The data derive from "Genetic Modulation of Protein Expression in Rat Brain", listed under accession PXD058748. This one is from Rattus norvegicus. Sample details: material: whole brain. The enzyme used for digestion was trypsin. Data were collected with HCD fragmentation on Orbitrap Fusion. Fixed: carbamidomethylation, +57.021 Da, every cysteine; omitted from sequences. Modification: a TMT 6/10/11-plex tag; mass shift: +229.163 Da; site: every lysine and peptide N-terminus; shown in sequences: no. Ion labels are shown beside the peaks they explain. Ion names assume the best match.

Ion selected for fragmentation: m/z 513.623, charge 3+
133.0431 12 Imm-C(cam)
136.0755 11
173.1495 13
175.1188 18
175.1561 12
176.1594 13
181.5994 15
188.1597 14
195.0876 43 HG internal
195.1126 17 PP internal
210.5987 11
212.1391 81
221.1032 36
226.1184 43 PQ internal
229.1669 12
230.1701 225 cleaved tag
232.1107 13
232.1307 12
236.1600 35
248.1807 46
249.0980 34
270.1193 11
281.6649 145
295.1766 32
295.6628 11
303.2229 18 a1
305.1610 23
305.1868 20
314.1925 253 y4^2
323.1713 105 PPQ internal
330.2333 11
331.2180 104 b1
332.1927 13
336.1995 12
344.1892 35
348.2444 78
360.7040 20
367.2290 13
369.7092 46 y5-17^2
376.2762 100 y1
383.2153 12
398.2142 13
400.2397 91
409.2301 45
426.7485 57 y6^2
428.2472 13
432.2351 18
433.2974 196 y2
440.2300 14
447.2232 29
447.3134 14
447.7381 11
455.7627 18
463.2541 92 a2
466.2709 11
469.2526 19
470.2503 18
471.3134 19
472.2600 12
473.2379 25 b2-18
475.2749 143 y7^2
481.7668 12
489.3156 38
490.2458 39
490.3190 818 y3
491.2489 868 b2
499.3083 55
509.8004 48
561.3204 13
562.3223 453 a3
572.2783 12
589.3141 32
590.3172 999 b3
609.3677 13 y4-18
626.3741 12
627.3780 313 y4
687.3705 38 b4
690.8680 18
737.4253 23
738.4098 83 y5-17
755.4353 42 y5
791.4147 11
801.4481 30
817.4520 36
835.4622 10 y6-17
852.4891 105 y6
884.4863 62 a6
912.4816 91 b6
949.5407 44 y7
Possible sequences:
* TCVPPQHGGK - 0.99
PTMs: only the fixed ones
Formula: C61[13C]8H113N17[15N]2O18S
Monoisotopic mass: 1537.8441 Da
Bonds covered: 9 of 9
Source protein: Adhesion G protein-coupled receptor B2 (Adgrb2, D3ZN99)
Protein positions: 380-389